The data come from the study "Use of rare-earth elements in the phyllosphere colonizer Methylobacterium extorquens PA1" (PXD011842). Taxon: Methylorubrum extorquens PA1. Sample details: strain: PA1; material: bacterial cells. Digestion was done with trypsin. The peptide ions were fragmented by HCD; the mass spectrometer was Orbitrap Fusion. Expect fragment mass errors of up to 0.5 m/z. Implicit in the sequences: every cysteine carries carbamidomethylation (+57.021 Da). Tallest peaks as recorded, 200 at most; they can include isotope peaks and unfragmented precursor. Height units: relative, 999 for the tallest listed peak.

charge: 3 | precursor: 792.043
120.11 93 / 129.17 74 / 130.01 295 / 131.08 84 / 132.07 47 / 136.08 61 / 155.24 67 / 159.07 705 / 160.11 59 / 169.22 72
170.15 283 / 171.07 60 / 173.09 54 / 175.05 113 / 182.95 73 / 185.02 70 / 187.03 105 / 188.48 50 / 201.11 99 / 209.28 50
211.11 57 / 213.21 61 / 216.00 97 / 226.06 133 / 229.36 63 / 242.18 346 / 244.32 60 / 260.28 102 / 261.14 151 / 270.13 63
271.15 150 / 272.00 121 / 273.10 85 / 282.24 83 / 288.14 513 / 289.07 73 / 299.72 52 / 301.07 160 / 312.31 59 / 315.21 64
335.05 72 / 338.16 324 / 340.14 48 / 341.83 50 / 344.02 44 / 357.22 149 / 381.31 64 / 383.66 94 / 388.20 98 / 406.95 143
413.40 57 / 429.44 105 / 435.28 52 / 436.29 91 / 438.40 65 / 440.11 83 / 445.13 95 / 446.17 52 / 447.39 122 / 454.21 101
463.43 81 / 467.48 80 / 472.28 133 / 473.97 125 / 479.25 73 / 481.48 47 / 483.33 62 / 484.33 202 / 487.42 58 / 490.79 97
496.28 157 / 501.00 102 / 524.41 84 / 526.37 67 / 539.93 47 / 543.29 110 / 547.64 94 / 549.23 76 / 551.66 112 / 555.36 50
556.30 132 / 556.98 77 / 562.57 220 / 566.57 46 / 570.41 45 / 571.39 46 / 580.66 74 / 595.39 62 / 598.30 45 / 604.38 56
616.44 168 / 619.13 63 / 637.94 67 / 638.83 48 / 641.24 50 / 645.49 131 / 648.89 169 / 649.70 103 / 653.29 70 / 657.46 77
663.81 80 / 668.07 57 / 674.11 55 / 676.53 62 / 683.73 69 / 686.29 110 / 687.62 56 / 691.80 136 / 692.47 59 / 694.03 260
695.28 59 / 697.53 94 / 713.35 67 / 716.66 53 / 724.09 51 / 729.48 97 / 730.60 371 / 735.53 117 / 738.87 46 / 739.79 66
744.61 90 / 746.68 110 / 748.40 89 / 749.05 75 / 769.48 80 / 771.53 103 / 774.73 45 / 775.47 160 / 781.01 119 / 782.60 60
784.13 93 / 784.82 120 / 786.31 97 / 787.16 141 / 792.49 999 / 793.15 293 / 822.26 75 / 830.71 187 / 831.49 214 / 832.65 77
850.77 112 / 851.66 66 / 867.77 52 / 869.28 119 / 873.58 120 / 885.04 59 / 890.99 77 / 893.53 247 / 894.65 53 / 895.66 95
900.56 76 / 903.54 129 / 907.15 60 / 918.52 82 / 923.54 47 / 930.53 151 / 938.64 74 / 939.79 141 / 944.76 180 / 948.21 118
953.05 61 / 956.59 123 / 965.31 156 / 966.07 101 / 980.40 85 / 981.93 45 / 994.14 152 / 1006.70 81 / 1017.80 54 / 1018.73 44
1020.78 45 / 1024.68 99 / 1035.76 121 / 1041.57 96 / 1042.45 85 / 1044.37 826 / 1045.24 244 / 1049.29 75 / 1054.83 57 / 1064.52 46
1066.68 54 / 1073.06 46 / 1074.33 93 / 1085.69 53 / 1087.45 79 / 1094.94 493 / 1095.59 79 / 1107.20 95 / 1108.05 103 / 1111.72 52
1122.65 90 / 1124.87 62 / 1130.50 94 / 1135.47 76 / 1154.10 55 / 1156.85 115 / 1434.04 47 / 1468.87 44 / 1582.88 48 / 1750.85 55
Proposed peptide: WTSAPRPQLTDDLYNYDYR
Chance of being right: 99%
Other possibilities: none found
Monoisotopic mass: 2373.1026 Da
Matched intensity: 21%
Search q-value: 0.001
From protein: Amidinotransferase (gatm, A0A1S1P0T0)
Protein positions: 187-205
Interpreted peaks:
imm Y 136.08
imm W 159.07
y1 175.05
a2 260.28
b2 288.14
y2 338.16
y3-18 435.28
y3-17 436.29
b5 543.29
y4-18 598.30
y4 616.44
y5 730.60
p-18^3 786.31
y6 893.53
y6+i 894.65
y15^2 965.31
y7 1006.70
y17^2 1044.37
y18^2 1094.94